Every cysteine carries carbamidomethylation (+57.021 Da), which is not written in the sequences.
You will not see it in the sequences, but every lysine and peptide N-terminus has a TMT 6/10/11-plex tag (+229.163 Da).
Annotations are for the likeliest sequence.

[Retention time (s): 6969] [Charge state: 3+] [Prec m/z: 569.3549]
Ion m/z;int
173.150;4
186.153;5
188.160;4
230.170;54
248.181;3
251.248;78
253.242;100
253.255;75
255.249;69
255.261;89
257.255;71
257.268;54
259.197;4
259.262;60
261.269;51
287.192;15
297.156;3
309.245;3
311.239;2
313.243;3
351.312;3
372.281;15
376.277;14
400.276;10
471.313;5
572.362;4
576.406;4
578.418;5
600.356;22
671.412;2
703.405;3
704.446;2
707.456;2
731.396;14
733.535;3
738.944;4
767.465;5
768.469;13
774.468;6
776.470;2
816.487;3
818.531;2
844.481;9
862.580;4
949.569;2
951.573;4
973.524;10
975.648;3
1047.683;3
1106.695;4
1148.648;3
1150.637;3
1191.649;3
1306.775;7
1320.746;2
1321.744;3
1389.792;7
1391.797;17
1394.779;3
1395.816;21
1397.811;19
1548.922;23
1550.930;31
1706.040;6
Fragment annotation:
m/z 230.170: intact tag
m/z 259.197: a1
m/z 287.192: b1
m/z 372.281: a2
m/z 376.277: y1
m/z 400.276: b2
m/z 471.313: b3
m/z 572.362: a4
m/z 600.356: b4
m/z 703.405: a5
m/z 731.396: b5
m/z 733.535: y2
m/z 816.487: a6
m/z 844.481: b6
m/z 862.580: y3
m/z 973.524: b7
m/z 1106.695: y5
m/z 1306.775: y7
m/z 1706.040: precursor
Peptide candidates:
- GIAEMLEKK [90%]
Calculated mass: 1705.0417 Da; Precursor error: +0.7 ppm; Explained intensity: 19%; Observed mass: 1705.043 Da

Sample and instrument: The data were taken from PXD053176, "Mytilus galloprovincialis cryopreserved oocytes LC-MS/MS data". The sample is from Mytilus galloprovincialis. The digesting enzyme was trypsin. The data come from LTQ Orbitrap Elite.